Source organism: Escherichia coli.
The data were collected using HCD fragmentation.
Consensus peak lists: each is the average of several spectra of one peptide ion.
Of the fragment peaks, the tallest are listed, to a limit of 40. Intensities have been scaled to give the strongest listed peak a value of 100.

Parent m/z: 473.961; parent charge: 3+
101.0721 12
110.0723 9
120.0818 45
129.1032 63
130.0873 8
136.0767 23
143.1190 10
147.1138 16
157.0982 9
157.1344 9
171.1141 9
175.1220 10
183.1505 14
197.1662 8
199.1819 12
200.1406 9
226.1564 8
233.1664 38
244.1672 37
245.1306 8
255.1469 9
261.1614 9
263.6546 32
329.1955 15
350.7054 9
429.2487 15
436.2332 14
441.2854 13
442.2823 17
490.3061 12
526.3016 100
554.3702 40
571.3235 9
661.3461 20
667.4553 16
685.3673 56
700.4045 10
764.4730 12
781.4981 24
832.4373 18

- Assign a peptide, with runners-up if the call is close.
  KQALILNLPGQPK
Posterior probability: 99%

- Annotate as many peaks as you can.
  147.11 is y1, 244.17 is y2, 429.25 is y4, 526.30 is y5, 263.65 is y5^2, 490.31 is y9^2, 441.29 is b4, 554.37 is b5, 667.46 is b6, 781.50 is b7, 129.10 is y1-H2O, 130.09 is y1-NH3, 226.16 is y2-H2O, 120.08 is b2-H2O^2, 764.47 is b7-NH3, 101.07 is immonium Q

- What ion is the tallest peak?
  m/z 526.3016, ion y5, the last 5 residues (PGQPK), charge 1+.

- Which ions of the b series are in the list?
  b4, b5, b6 and b7.